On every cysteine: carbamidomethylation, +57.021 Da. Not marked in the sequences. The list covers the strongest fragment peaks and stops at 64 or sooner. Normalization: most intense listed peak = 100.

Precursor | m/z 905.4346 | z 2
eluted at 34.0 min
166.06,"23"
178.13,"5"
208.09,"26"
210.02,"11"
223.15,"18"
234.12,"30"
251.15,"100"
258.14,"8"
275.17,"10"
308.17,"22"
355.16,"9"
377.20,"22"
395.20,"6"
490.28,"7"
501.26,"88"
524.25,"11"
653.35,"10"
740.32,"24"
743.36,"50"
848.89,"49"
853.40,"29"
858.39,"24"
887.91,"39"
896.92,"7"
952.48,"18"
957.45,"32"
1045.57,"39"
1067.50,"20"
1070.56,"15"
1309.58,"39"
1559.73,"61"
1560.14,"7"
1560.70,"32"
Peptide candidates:
1. LHGSESEIVDGGQPEQK: 99%
Molecular formula: C75H120N22O30 | Calculated monoisotopic mass: 1808.8541 Da | Intensity explained: 72% | From protein: RNA polymerase-binding protein RbpA (rbpA, A0A9R0NZ46) | Residues: 58-74 | Order not fixed by the main ion series: S6-E7, G11-Q13, P14-E15, Q16-K17
Assignments:
223.15	a2+
251.15	b2+
258.14	y2-NH3+
275.17	y2+
308.17	b3+
355.16	QPE internal
395.20	b4+
501.26	y4+
524.25	b5+
740.32	b7+
743.36	y7+
848.89	y16++
853.40	b8+
858.39	y8+
896.92	p-NH3++
952.48	b9+
957.45	y9+
1067.50	b10+
1070.56	y10+
1309.58	b13+
1559.73	y15+

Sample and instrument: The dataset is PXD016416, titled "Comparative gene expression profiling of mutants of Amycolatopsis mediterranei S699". Taxon: Amycolatopsis mediterranei S699. Experimental condition: material: cells. The peptides come from proteins digested with trypsin. The experiment used Q Exactive as its mass spectrometer.